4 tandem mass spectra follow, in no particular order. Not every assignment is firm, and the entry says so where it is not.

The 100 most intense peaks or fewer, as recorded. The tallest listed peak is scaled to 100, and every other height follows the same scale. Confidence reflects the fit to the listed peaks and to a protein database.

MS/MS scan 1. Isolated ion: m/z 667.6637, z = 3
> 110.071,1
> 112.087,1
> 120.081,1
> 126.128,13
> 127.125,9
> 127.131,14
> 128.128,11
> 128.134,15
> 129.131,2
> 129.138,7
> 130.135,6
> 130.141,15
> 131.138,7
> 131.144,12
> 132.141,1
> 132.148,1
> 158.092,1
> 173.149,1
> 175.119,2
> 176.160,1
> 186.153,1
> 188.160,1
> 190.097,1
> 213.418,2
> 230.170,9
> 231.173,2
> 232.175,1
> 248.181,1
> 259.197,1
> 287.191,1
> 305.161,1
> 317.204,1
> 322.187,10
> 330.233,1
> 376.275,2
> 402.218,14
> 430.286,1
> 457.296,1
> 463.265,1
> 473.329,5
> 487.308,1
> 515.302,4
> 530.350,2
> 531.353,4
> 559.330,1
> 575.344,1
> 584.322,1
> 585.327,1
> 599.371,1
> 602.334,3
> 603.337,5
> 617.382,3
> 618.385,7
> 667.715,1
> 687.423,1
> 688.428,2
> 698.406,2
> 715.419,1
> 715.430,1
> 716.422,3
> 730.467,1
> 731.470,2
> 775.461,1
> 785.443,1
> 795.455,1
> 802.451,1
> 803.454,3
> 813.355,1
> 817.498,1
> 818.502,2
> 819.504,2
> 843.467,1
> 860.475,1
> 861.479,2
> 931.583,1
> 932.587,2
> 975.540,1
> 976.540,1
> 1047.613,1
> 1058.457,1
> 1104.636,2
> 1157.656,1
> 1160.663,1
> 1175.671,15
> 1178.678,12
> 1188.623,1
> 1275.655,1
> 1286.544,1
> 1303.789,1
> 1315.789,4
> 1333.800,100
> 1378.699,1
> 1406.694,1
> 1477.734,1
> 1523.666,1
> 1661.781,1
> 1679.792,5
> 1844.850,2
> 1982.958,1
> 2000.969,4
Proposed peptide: [TMT6plex]-SLERPMSSASMASDFR (confidence 90%)
Fragment ions: 112.087 -> Imm-R-NH3; 120.081 -> Imm-F; 126.128 -> reporter; 127.125 -> reporter; 127.131 -> reporter; 128.128 -> reporter; 128.134 -> reporter; 129.131 -> reporter; 129.138 -> reporter; 130.135 -> reporter; 130.141 -> reporter; 131.138 -> reporter; 131.144 -> reporter; 132.141 -> reporter isotope; 132.148 -> reporter isotope; 158.092 -> y1-NH3; 175.119 -> y1; 230.170 -> tag ion; 231.173 -> tag ion isotope; 232.175 -> tag ion 2nd isotope; 305.161 -> y2-NH3; 317.204 -> b1; 322.187 -> y2; 430.286 -> b2; 463.265 -> b6-H2O 2+; 559.330 -> b3; 698.406 -> b4-NH3; 715.430 -> b4; 795.455 -> b5-NH3; 813.355 -> y7; 1058.457 -> y10; 1188.623 -> b9; 1275.655 -> b10; 1286.544 -> y12; 1378.699 -> a11; 1406.694 -> b11; 1477.734 -> b12; 1661.781 -> b14-H2O; 1679.792 -> b14; 2000.969 -> precursor

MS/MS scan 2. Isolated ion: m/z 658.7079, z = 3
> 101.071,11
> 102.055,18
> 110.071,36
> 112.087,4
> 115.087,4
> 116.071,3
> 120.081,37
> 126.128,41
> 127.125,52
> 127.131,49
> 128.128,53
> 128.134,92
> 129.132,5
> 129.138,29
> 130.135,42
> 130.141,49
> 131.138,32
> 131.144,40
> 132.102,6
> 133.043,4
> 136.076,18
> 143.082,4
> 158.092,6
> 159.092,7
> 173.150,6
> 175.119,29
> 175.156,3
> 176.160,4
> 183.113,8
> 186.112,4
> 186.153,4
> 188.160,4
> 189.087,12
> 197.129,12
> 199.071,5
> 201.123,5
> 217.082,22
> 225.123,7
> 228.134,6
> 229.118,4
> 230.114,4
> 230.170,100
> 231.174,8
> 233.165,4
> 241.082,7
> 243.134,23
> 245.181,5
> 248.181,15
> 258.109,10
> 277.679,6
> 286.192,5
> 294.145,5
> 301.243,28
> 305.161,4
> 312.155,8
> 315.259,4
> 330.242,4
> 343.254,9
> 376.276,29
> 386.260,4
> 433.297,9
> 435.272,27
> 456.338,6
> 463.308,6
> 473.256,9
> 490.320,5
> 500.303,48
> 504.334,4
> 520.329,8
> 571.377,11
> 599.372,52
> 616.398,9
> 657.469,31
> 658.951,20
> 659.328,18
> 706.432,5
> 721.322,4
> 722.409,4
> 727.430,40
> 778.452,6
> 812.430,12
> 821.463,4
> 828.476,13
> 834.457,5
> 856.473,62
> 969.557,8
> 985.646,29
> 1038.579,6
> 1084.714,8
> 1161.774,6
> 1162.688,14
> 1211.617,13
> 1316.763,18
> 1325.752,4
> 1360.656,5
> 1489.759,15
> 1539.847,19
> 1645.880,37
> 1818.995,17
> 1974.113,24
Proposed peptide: [TMT6plex]-VPTYK[TMT6plex]DYVDLFR (confidence 95%)
Fragment ions: 112.087 -> Imm-R-NH3; 120.081 -> Imm-F; 126.128 -> reporter; 127.125 -> reporter; 127.131 -> reporter; 128.128 -> reporter; 128.134 -> reporter; 129.132 -> reporter; 129.138 -> reporter; 130.135 -> reporter; 130.141 -> reporter; 131.138 -> reporter; 131.144 -> reporter; 136.076 -> Imm-Y; 158.092 -> y1-NH3; 175.119 -> y1; 230.170 -> tag ion; 231.174 -> tag ion isotope; 301.243 -> a1; 305.161 -> y2-NH3; 435.272 -> y3; 812.430 -> y6; 834.457 -> int. PTYK[TMT6plex]D; 1162.688 -> b6; 1325.752 -> b7; 1539.847 -> b9; 1645.880 -> y11; 1974.113 -> precursor

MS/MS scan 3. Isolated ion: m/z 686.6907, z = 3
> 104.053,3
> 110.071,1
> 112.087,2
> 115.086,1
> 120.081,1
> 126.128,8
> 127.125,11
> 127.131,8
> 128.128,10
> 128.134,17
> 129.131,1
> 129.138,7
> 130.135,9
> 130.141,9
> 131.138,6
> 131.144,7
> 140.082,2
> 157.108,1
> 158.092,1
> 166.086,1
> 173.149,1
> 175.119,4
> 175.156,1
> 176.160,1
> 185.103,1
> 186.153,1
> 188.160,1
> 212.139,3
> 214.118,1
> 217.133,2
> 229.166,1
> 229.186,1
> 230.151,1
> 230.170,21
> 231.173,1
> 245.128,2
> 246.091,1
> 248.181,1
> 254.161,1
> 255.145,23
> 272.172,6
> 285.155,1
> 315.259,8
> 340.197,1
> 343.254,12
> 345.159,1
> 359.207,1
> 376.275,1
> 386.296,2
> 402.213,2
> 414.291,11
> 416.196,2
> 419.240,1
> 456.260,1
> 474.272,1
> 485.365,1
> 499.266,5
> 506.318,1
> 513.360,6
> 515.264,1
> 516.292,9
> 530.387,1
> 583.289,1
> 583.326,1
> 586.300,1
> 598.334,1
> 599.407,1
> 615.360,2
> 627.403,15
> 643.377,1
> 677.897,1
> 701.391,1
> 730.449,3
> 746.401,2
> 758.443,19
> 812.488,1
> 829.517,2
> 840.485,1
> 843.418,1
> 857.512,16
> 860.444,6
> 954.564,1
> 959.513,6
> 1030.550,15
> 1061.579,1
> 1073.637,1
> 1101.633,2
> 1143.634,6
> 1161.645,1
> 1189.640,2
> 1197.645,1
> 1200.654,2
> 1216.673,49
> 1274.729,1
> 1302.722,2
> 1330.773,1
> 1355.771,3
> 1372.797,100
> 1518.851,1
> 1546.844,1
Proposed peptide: [TMT6plex]-AQC[Carbamidomethyl]DK[TMT6plex]QLPFVC[Carbamidomethyl]SF (confidence 55%); else something unlisted (confidence 45%)
Fragment ions: 120.081 -> Imm-F; 126.128 -> reporter; 127.125 -> reporter; 127.131 -> reporter; 128.128 -> reporter; 128.134 -> reporter; 129.131 -> reporter; 129.138 -> reporter; 130.135 -> reporter; 130.141 -> reporter; 131.138 -> reporter; 131.144 -> reporter; 166.086 -> y1; 230.170 -> tag ion; 231.173 -> tag ion isotope; 1061.579 -> b5; 1161.645 -> a6; 1189.640 -> b6; 1274.729 -> a7; 1302.722 -> b7; 1518.851 -> a9; 1546.844 -> b9

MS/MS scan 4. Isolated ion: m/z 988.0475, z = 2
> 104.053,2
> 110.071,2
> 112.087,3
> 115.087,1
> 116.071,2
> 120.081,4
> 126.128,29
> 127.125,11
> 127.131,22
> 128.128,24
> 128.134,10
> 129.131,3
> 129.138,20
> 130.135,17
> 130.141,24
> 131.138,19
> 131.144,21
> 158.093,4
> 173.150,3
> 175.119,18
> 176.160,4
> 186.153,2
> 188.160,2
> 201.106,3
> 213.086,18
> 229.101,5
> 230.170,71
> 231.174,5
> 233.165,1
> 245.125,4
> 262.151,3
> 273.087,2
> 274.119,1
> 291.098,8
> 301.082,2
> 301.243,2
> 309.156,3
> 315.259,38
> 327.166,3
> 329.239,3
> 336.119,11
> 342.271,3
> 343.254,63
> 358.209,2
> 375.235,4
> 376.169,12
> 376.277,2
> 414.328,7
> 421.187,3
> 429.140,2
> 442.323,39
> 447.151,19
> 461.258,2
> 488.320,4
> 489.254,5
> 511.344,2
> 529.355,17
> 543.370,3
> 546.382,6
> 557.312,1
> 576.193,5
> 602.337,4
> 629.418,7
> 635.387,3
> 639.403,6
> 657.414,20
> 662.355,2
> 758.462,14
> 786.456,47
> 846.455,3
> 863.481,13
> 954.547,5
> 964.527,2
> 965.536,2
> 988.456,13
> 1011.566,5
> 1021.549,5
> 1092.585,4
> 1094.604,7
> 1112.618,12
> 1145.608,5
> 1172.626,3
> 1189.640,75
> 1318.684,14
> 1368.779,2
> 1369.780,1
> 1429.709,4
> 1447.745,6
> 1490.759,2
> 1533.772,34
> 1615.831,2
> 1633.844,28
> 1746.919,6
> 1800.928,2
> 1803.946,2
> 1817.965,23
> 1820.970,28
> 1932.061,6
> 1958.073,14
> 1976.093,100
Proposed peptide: [TMT6plex]-IVSQEPAGTPMFLLSR (confidence 99%)
Fragment ions: 104.053 -> Imm-M; 112.087 -> Imm-R-NH3; 120.081 -> Imm-F; 126.128 -> reporter; 127.125 -> reporter; 127.131 -> reporter; 128.128 -> reporter; 128.134 -> reporter; 129.131 -> reporter; 129.138 -> reporter; 130.135 -> reporter; 130.141 -> reporter; 131.138 -> reporter; 131.144 -> reporter; 158.093 -> y1-NH3; 175.119 -> y1; 201.106 -> int. PM-CO; 229.101 -> int. PM; 230.170 -> tag ion; 231.174 -> tag ion isotope; 245.125 -> y2-NH3; 262.151 -> y2; 315.259 -> a1; 327.166 -> int. PAGT; 343.254 -> b1; 358.209 -> y3-NH3; 375.235 -> y3; 376.169 -> int. PMF; 414.328 -> a2; 442.323 -> b2; 488.320 -> y4; 489.254 -> int. PMFL; 511.344 -> b3-H2O; 529.355 -> b3; 602.337 -> int. PMFLL; 629.418 -> a4; 635.387 -> y5; 639.403 -> b4-H2O; 657.414 -> b4; 758.462 -> a5; 786.456 -> b5; 846.455 -> y7-NH3; 863.481 -> y7; 954.547 -> b7; 964.527 -> y8; 965.536 -> y8 isotope; 1011.566 -> b8; 1021.549 -> y9; 1092.585 -> y10; 1094.604 -> b9-H2O; 1112.618 -> b9; 1189.640 -> y11; 1318.684 -> y12; 1429.709 -> y13-NH3; 1533.772 -> y14

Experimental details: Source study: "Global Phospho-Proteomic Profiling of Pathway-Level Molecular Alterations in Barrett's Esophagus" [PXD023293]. The sample analysed here came from Homo sapiens. For digestion, trypsin was used. Instrument used: Q Exactive HF-X. Fragments with a clear isotope pattern were recalculated as singly charged ions.